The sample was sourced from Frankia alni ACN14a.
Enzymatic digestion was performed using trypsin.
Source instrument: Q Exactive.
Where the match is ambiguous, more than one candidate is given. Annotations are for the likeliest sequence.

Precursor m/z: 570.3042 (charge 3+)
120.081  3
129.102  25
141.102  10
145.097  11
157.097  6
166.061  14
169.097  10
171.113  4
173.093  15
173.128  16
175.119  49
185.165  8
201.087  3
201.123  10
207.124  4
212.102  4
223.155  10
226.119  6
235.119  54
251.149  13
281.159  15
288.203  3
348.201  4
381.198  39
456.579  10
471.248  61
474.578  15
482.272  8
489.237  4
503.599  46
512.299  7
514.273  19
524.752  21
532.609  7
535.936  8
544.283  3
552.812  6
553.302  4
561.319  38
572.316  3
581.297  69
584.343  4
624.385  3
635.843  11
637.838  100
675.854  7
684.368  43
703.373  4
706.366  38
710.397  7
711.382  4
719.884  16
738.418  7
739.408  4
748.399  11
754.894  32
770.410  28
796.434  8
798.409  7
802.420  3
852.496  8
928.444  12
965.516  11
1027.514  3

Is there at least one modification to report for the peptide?
Modifications to report: none.

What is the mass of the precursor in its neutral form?
Taking the proton mass 1.00728 off the m/z and then multiplying by 3 gives 1707.891 Da.

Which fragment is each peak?
175.12,y1
281.16,y4++
381.20,y6++
489.24,y8++
524.75,y9++
581.30,y10++
637.84,y11++
706.37,y12++
471.25,y12+++
754.89,y13++
503.60,y13+++
798.41,y14++
532.61,y14+++
201.12,b2
703.37,b13++
544.28,y4-NH3
173.13,a2
145.10,AT-CO internal
173.09,AT internal
201.09,AE internal
207.12,PH-CO internal
223.16,HL-CO internal
235.12,PH internal
251.15,HL internal
348.20,PHL internal

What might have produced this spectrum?
  ISPHLLATDAETRER (99%)